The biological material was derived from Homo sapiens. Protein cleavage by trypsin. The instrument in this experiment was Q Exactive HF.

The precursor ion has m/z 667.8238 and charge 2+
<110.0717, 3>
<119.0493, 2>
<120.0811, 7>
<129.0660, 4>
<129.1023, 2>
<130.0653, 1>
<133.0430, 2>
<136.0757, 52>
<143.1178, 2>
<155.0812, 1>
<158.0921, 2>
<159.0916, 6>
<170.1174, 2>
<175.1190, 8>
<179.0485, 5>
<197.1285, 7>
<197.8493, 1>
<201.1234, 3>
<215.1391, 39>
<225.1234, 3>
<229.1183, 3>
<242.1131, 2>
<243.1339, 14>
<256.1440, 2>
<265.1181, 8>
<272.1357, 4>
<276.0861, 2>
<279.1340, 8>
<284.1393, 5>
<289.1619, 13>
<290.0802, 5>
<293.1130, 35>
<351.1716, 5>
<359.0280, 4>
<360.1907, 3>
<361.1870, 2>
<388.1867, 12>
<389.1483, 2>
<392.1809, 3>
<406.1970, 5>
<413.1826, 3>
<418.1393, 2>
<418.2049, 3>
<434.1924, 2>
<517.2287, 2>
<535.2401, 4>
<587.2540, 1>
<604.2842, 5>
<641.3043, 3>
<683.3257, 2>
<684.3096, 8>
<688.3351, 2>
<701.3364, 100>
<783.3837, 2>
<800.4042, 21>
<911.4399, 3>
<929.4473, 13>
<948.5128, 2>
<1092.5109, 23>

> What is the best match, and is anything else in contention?
  EIYEVPWENR (high, 99%)

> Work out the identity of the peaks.
imm. Y	136.0757
y1-NH3	158.0921
imm. W	159.0916
y1	175.1190
VP internal	197.1285
EV-CO internal	201.1234
a2	215.1391
b2-H2O	225.1234
EV internal	229.1183
b2	243.1339
PW-CO internal	256.1440
YE-CO internal	265.1181
y2-NH3	272.1357
PW internal	284.1393
y2	289.1619
YE internal	293.1130
y5^2	351.1716
b3-H2O	388.1867
YEV internal	392.1809
b3	406.1970
PWE internal	413.1826
y3	418.2049
b4-H2O	517.2287
b4	535.2401
y4-NH3	587.2540
y4	604.2842
y5-H2O	683.3257
y5-NH3	684.3096
y5	701.3364
y6-NH3	783.3837
y6	800.4042
y7-H2O	911.4399
y7	929.4473
y8	1092.5109